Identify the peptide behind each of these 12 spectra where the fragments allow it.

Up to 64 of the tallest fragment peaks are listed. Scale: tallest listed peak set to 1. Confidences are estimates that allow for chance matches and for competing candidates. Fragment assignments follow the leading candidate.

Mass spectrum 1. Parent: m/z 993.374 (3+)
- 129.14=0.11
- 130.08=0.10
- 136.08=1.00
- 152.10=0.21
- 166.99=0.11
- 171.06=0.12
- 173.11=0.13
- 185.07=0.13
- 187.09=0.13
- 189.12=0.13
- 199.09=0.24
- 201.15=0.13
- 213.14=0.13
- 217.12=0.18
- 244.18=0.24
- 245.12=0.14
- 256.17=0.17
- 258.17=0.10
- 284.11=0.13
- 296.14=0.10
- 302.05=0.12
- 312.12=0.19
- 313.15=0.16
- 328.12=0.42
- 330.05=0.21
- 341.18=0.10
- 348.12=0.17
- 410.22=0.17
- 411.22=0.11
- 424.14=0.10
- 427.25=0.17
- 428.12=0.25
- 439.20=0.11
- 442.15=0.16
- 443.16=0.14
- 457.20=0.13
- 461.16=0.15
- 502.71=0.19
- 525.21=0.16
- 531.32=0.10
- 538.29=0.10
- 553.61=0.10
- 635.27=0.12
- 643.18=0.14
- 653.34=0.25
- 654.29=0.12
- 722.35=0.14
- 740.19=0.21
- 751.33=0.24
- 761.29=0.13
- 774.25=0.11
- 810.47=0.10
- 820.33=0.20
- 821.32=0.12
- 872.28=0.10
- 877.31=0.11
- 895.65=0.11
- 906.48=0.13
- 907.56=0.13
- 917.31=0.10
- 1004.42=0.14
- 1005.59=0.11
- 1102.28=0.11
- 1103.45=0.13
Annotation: nothing assigned
Best match: unassigned

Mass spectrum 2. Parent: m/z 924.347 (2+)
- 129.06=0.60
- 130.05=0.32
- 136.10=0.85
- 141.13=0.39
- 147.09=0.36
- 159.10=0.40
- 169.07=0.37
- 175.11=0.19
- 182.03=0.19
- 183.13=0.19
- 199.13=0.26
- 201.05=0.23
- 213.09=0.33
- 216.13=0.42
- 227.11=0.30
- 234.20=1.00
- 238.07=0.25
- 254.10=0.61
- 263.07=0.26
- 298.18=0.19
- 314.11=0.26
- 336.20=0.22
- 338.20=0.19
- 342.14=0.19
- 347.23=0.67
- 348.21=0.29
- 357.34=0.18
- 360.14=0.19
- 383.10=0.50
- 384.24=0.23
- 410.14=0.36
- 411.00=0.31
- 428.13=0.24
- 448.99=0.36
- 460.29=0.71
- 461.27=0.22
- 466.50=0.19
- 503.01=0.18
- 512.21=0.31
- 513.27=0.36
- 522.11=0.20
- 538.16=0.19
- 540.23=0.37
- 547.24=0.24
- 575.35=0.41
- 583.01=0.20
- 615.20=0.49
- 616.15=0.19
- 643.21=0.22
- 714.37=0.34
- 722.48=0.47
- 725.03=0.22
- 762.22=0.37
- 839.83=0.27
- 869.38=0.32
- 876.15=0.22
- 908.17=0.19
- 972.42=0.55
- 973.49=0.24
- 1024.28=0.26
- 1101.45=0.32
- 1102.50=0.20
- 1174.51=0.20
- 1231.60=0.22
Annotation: 147.09 y1; 234.20 y2; 347.23 y3; 460.29 y4; 575.35 y5; 722.48 y6; 869.38 y7; 972.42 y8; 1101.45 y9; 169.07 b2; 336.20 b3; 503.01 b4; 876.15 b7; 129.06 y1-H2O; 839.83 y14-H3PO4++; 238.07 b3-H3PO4; 141.13 a2; 461.27 y4 isotope; 973.49 y8 isotope; 1102.50 y9 isotope
Best match: APS[Phospho]S[Phospho]DEECFFDLLSK
Confidence: secure
Calculated monoisotopic mass: 1846.6774 Da
Taxon: Mus musculus

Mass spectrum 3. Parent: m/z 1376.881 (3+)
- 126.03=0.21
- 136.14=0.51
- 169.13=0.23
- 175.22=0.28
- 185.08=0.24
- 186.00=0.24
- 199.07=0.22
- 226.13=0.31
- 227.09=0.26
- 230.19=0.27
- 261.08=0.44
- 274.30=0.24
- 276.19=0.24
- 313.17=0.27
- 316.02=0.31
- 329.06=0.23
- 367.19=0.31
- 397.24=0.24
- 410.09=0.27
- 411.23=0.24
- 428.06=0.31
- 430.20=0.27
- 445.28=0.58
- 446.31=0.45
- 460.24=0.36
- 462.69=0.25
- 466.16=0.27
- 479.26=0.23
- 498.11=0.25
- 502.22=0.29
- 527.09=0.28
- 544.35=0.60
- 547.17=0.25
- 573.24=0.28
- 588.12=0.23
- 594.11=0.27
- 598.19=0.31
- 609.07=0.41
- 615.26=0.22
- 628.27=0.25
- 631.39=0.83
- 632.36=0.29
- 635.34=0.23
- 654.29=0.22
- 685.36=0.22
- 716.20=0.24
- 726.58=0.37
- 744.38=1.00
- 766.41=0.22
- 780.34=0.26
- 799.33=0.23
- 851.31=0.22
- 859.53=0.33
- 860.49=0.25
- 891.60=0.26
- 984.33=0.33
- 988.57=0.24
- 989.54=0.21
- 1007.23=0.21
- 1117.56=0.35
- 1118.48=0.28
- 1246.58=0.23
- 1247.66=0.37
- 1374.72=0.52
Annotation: nothing assigned
Best match: unassigned

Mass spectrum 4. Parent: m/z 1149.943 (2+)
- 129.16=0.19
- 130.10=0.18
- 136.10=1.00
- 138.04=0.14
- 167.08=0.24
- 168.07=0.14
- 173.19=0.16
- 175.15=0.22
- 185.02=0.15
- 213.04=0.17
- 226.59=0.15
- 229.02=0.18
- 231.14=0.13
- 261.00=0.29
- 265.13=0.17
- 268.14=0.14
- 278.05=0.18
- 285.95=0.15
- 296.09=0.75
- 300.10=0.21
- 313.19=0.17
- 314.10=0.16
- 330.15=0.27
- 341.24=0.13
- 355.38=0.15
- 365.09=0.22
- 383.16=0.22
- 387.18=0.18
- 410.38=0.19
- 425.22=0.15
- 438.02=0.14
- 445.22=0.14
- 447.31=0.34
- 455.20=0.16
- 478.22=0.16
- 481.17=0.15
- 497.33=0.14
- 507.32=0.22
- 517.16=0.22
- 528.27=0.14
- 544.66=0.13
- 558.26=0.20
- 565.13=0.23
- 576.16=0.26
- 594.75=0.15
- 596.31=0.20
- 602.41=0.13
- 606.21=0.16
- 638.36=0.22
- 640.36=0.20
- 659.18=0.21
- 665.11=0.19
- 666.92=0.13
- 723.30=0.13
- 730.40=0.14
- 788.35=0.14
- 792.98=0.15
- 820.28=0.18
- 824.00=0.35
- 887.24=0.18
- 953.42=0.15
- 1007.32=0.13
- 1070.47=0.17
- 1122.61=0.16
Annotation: nothing assigned
Best match: unassigned

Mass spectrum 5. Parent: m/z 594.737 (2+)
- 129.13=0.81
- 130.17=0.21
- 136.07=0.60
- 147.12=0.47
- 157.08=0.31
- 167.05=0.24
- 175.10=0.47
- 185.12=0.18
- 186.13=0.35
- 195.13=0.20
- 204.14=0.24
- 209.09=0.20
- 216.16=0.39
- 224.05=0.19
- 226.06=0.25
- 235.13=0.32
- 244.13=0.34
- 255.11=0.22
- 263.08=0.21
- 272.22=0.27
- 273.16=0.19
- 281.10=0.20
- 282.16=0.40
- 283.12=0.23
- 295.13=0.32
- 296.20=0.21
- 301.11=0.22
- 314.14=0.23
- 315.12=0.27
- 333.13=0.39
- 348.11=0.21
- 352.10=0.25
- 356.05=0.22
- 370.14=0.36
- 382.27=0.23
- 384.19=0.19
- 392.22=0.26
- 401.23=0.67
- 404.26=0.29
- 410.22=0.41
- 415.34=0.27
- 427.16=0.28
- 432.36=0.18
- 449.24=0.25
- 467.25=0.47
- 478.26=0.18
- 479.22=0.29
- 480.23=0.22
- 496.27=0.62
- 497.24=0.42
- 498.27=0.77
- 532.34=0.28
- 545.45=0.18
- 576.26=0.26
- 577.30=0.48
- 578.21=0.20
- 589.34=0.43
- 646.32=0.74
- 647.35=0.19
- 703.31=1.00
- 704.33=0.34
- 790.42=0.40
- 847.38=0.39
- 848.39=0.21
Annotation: 175.10 y1; 404.26 y4; 532.34 y6; 589.34 y7; 295.13 y7++; 646.32 y8; 703.31 y9; 790.42 y10; 847.38 y11; 255.11 b2; 244.13 b3-H3PO4; 301.11 b4-H3PO4; 314.14 a3; 157.08 b2-H3PO4 or y1-H2O; 647.35 y8 isotope; 704.33 y9 isotope; 848.39 y11 isotope
Best match: SS[Phospho]SGSGGGGATGAR
Confidence: uncertain
Also possible: S[Phospho]SSGSGGGGATGAR - uncertain; SSS[Phospho]GSGGGGATGAR - outside chance
Localization is not certain.
Taxon: Mus musculus

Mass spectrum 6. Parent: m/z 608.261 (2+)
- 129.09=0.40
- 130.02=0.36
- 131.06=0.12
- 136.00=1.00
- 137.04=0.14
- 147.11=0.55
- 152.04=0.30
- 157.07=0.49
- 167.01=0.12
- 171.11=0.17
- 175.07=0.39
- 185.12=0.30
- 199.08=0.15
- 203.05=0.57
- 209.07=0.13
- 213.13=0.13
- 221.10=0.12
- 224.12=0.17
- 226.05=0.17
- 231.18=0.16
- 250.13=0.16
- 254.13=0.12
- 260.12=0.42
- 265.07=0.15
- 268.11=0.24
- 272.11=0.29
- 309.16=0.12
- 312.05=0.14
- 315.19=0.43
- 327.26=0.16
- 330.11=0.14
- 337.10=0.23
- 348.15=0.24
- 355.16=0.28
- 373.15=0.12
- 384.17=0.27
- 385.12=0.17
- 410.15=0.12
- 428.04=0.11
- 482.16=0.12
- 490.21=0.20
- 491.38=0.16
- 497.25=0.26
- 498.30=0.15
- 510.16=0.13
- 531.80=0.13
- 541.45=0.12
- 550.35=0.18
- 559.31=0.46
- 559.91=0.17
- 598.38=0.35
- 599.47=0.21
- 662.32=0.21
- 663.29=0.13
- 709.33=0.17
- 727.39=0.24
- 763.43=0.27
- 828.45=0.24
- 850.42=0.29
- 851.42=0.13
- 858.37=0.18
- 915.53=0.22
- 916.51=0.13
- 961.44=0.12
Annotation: 147.11 y1; 260.12 y2; 490.21 y4; 662.32 y6; 763.43 y7; 850.42 y8; 265.07 b2; 129.09 y1-H2O; 167.01 b2-H3PO4; 268.11 b3-H3PO4; 348.15 b3-H2O; 355.16 b4-H3PO4; 858.37 b9-H3PO4; 559.31 parent-H3PO4++; 851.42 y8 isotope
Best match: S[Phospho]PTSTGDTELK
Confidence: probable
Calculated monoisotopic mass: 1214.5068 Da
Taxon: Mus musculus

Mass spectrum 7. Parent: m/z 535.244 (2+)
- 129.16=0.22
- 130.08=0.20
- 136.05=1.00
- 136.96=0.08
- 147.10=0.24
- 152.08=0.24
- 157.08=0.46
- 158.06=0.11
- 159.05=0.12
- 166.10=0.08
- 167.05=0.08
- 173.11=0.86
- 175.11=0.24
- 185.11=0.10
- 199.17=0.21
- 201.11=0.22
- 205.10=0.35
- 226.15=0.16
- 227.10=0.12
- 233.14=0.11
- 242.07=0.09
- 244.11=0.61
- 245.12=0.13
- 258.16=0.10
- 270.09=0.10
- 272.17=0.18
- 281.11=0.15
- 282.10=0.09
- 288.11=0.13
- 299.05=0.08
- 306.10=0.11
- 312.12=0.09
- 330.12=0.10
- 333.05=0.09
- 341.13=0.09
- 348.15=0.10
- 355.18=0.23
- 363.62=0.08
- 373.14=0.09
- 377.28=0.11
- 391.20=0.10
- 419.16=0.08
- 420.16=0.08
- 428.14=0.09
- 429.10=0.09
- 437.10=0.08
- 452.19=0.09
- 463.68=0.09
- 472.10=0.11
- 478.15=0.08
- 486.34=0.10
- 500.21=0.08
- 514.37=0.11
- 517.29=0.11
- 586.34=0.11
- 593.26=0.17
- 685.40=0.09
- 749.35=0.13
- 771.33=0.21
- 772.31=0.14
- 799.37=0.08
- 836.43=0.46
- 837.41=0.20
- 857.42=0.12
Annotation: 147.10 y1; 244.11 y2; 373.14 y3; 472.10 y4; 201.11 b2; 129.16 y1-H2O; 226.15 y2-H2O; 355.18 y3-H2O; 771.33 y7-H3PO4; 270.09 b3-H3PO4; 500.21 b5-H3PO4; 173.11 a2; 486.34 parent-H3PO4++; 772.31 y7-H3PO4 isotope
Best match: SLS[Phospho]TEVEPK
Confidence: uncertain
Also possible: SLST[Phospho]EVEPK - uncertain; S[Phospho]LSTEVEPK - outside chance
Localization is not certain.
Taxon: Mus musculus

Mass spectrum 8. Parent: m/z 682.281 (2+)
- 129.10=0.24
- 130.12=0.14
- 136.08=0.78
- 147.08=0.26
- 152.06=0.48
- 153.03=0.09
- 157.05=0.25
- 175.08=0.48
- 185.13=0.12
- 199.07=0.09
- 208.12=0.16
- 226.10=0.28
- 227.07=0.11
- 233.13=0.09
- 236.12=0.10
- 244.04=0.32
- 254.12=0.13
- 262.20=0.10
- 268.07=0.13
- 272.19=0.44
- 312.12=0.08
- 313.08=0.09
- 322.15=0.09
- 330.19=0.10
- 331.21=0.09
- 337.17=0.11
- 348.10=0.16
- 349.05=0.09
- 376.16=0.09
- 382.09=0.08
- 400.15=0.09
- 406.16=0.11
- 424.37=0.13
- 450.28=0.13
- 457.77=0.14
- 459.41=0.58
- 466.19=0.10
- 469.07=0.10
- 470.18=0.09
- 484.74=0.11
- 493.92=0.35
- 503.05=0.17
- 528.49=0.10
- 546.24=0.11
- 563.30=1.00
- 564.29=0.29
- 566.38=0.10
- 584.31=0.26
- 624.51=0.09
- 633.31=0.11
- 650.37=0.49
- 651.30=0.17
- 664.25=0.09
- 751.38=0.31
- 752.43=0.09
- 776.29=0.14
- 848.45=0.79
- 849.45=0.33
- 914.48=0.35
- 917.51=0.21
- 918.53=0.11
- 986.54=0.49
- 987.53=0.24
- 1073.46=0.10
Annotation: 322.15 y2; 466.19 y4; 563.30 y5; 650.37 y6; 751.38 y7; 376.16 y7++; 848.45 y8; 262.20 b3; 917.51 y9-H3PO4; 459.41 y9-H3PO4++; 157.05 b2-H2O; 244.04 b3-H2O; 147.08 a2; 175.08 y1 or b2; 546.24 y5-NH3 or y11-H3PO4++; 564.29 y5 isotope; 651.30 y6 isotope; 752.43 y7 isotope; 849.45 y8 isotope; 918.53 y9-H3PO4 isotope
Best match: SSSSS[Phospho]PTSPGSFR
Confidence: probable
Calculated monoisotopic mass: 1362.5453 Da
Taxon: Mus musculus

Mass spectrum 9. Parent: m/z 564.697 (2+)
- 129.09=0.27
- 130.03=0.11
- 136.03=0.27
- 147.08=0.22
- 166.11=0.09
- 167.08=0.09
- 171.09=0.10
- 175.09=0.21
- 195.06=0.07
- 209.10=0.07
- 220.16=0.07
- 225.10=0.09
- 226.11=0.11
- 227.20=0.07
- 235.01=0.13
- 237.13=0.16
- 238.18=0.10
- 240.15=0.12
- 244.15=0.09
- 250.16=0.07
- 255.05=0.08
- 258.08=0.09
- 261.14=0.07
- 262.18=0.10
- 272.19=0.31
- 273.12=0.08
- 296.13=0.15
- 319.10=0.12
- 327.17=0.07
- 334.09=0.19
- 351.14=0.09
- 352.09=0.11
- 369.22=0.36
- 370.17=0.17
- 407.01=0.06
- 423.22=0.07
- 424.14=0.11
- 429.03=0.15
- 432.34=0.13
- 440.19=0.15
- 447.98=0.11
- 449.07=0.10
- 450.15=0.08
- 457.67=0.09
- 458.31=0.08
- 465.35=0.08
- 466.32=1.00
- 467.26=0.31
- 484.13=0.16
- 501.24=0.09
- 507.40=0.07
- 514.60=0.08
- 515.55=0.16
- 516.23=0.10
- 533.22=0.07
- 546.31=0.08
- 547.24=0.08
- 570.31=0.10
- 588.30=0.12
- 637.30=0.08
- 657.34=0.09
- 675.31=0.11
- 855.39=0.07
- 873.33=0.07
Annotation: 262.18 y2; 319.10 y3; 432.34 y4; 175.09 b2; 129.09 y1-H2O; 244.15 y2-H2O; 501.24 y5-H3PO4; 588.30 y6-H3PO4; 258.08 b3-H2O; 147.08 y1 or a2
Best match: SSTS[Phospho]SS[Phospho]LGDK
Confidence: uncertain
Also possible: SSTS[Phospho]S[Phospho]SLGDK - outside chance; SST[Phospho]SSS[Phospho]LGDK - outside chance
Localization is not certain.

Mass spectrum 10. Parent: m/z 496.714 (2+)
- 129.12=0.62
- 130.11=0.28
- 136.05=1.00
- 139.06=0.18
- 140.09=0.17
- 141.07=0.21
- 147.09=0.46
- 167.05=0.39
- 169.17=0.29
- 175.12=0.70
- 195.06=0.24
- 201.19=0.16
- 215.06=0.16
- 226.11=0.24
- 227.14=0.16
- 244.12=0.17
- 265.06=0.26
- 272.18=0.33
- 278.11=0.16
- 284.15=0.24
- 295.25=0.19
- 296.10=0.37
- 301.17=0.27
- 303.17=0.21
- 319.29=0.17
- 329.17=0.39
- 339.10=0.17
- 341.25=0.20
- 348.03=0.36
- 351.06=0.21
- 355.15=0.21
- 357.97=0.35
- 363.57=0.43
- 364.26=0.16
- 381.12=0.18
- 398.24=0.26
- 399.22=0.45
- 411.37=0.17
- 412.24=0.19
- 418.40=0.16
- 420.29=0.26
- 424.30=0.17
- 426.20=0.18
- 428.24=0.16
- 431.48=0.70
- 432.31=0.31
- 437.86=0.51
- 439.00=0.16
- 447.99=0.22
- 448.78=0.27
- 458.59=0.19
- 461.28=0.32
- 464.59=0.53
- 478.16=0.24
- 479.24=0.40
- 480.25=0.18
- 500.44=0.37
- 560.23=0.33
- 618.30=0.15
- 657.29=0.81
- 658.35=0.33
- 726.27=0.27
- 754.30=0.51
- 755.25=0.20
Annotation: 175.12 y1; 303.17 y2; 560.23 y4; 657.29 y5; 329.17 y5++; 461.28 y7++; 169.17 b2; 726.27 y6-H3PO4; 141.07 a2; 658.35 y5 isotope
Best match: APS[Phospho]PEQQR
Confidence: secure
Calculated monoisotopic mass: 991.4124 Da
Taxon: Mus musculus

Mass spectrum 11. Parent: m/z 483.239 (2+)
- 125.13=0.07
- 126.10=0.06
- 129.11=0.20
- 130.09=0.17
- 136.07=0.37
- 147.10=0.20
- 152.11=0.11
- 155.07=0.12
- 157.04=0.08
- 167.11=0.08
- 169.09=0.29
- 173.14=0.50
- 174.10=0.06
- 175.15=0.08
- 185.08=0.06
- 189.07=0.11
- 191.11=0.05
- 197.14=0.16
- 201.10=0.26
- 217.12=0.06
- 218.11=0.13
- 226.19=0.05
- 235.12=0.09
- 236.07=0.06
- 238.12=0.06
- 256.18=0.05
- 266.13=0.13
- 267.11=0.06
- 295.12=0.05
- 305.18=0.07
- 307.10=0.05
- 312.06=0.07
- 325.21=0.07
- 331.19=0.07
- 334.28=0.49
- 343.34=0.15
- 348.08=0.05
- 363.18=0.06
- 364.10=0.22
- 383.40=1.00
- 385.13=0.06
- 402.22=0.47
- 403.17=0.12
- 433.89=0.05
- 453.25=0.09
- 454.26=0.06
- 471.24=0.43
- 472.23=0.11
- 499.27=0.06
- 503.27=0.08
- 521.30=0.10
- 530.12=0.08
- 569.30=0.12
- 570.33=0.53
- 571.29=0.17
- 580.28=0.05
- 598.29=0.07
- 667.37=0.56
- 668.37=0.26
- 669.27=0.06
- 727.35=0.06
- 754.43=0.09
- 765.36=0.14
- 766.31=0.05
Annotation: 147.10 y1; 218.11 y2; 305.18 y3; 402.22 y4; 569.30 y5; 765.36 y7; 383.40 y7++; 201.10 b2; 129.11 y1-H2O; 385.13 y4-NH3; 471.24 y5-H3PO4; 570.33 y6-H3PO4; 667.37 y7-H3PO4; 334.28 y7-H3PO4++; 754.43 y8-H3PO4; 173.14 a2; 403.17 y4 isotope; 472.23 y5-H3PO4 isotope; 571.29 y6-H3PO4 isotope; 766.31 y7 isotope
Best match: LSPVS[Phospho]PSAK
Confidence: secure
Calculated monoisotopic mass: 964.4631 Da
Taxon: Mus musculus

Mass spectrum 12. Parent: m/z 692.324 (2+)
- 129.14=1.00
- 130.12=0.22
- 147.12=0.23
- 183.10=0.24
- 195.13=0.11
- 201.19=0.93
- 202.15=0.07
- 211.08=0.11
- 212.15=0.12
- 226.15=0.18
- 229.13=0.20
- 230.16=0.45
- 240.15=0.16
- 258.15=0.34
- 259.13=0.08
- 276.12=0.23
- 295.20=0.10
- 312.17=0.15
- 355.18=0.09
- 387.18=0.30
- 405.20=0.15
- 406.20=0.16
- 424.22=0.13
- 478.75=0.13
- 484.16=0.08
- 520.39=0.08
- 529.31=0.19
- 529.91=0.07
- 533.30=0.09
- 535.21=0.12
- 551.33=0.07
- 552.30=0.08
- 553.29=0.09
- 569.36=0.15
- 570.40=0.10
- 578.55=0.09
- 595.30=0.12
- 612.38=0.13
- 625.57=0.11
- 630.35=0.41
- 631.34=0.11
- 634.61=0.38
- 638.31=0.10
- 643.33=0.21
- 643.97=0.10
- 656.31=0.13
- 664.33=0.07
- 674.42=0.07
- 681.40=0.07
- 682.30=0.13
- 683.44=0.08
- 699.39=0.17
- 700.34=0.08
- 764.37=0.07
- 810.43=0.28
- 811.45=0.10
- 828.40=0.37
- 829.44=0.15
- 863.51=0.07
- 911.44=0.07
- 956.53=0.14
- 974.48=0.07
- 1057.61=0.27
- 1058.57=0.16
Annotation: 147.12 y1; 276.12 y2; 387.18 b3; 484.16 b4; 828.40 b7; 129.14 y1-H2O; 258.15 y2-H2O; 553.29 b5-H2O; 682.30 b6-H2O; 810.43 b7-H2O; 911.44 b8-H3PO4; 643.33 parent-H3PO4++; 811.45 b7-H2O isotope; 829.44 b7 isotope
Best match: EEKPSEKT[Phospho]VEK
Confidence: probable
Also possible: EEKPS[Phospho]EKTVEK - outside chance
Localization is not certain.
Calculated monoisotopic mass: 1382.6330 Da

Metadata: The sample was taken from Mus musculus. Analysis was carried out on Orbitrap Fusion Lumos. The fragment scans are low resolution (about ±0.5 m/z).